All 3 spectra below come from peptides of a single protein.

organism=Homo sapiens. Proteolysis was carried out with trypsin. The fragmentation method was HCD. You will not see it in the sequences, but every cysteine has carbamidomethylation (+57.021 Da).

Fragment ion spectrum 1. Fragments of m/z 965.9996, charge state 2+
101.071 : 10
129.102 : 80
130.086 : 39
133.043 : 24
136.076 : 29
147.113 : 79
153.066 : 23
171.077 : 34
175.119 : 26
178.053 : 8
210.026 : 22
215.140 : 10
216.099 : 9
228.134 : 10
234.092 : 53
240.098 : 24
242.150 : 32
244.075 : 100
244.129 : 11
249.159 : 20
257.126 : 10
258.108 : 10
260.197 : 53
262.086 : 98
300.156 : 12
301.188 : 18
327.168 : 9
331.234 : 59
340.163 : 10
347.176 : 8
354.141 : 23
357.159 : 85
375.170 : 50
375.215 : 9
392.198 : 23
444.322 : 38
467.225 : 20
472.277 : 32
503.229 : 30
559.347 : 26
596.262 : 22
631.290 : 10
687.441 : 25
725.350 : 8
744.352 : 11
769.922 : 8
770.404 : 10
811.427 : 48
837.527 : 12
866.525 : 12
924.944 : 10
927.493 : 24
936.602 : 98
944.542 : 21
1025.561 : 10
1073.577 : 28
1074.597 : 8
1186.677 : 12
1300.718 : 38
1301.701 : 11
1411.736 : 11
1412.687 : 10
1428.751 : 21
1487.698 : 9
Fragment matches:
- y1 +K, 147.113
- y2 +I, 260.197
- y3 +A, 331.234
- y4 +I, 444.322
- y5 +D, 559.347
- y6 +K, 687.441
- y8 +QE, 944.542
- y9 +E, 1073.577
- y10 +L, 1186.677
- y11 +N, 1300.718
- y12 +Q, 1428.751
- b2 +CT, 262.086
- b3 +I, 375.170
- b4 +Q, 503.229
- b5 +Q, 631.290
- b12, 1487.698
- b12²⁺, 744.352
- y1-H2O, 129.102
- y1-NH3, 130.086
- y12-NH3, 1411.736
- y13-H2O²⁺, 769.922
- y13-NH3²⁺, 770.404
- b2-H2O, 244.075
- b3-H2O, 357.159
- a1, 133.043
- a2, 234.092
- a3, 347.176
- internal TI, 215.140
- internal NL, 228.134
- internal EQ-H2O, 240.098
- internal IQ, 242.150
- internal KD, 244.129
- internal QQ, 257.126
- internal EQ, 258.108
- internal DIA, 300.156
- immonium Q, 101.071
Possible identities:
  CTIQQNLEQEKDIAIK - almost certain, 99%

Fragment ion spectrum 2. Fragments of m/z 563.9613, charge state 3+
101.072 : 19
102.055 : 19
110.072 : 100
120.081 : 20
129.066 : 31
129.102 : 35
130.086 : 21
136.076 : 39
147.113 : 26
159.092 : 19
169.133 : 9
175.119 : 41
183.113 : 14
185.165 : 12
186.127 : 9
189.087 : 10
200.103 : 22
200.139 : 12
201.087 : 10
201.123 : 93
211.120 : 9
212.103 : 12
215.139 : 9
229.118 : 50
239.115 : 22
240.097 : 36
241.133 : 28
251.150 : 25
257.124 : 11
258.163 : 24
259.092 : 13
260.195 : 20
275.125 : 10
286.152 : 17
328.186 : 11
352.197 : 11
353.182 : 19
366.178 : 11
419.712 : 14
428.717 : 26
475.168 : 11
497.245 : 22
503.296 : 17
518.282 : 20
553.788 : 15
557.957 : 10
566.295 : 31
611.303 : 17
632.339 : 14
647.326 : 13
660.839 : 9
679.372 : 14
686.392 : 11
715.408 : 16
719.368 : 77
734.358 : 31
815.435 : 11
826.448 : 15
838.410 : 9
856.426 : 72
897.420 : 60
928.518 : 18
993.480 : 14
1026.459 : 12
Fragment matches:
- y1 +R, 175.119
- y4 +SLQ, 503.296
- y5 +E, 632.339
- y6 +S, 719.368
- y7 +H, 856.426
- y7²⁺, 428.717
- y8 +H, 993.480
- y8²⁺, 497.245
- y9²⁺ +L, 553.788
- y10²⁺ +D, 611.303
- y11²⁺ +V, 660.839
- b2 +QQ, 257.124
- y2-NH3, 286.152
- y7-H2O, 838.410
- y7-H2O²⁺, 419.712
- b2-H2O, 239.115
- b2-NH3, 240.097
- b3-H2O, 352.197
- b3-NH3, 353.182
- b5-H2O, 566.295
- b6-H2O, 679.372
- a1, 101.072
- prec-H2O³⁺, 557.957
- internal SL-H2O, 183.113
- internal SL, 201.123
- internal DL, 229.118
- internal LH, 251.150
- internal HH, 275.125
- internal LVD, 328.186
- internal DLH, 366.178
- immonium E, 102.055
- immonium H, 110.072
Possible identities:
  QQLVDLHHSESLQR - almost certain, 99%

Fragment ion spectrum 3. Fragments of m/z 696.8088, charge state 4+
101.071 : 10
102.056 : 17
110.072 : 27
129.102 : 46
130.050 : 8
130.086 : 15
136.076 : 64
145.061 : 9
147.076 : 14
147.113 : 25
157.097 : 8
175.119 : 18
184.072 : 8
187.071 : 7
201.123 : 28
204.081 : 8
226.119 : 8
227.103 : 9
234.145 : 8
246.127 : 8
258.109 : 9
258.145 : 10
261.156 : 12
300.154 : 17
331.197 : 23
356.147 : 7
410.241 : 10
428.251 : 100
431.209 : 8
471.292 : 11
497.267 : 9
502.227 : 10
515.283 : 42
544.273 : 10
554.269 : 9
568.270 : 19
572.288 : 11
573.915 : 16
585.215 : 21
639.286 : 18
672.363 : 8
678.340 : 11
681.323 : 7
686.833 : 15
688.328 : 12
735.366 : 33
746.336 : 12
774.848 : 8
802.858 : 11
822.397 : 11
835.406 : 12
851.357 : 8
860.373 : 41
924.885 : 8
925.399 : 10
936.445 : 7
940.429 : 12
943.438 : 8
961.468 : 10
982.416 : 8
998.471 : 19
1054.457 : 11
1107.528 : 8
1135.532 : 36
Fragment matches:
- y1 +K, 147.113
- y2 +S, 234.145
- y3 +P, 331.197
- y4 +P, 428.251
- y5 +S, 515.283
- y5²⁺, 258.145
- y6 +Y, 678.340
- y7 +G, 735.366
- y8 +S, 822.397
- y10 +GG, 936.445
- b4, 502.227
- b5 +H, 639.286
- b7 +PV, 835.406
- b8 +Y, 998.471
- b9 +H, 1135.532
- b9²⁺, 568.270
- b11²⁺ +PE, 681.323
- b14²⁺ +EGG, 802.858
- b15²⁺ +D, 860.373
- b15³⁺, 573.915
- b16²⁺ +E, 924.885
- y1-H2O, 129.102
- y1-NH3, 130.086
- y3-H2O²⁺, 157.097
- y4-H2O, 410.241
- y5-H2O, 497.267
- y9-H2O²⁺, 431.209
- b15-H2O²⁺, 851.357
- a9, 1107.528
- internal GS, 145.061
- internal EG, 187.071
- internal PE, 227.103
- internal PEE, 356.147
- internal PEEGGD, 585.215
- immonium E, 102.056
- immonium H, 110.072
- immonium Y, 136.076
Possible identities:
  TEDRHPVYHPEEGGDEGGSGYSPPSK - almost certain, 99%

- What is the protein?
  Centrosomal protein of 152 kDa (CEP152, O94986).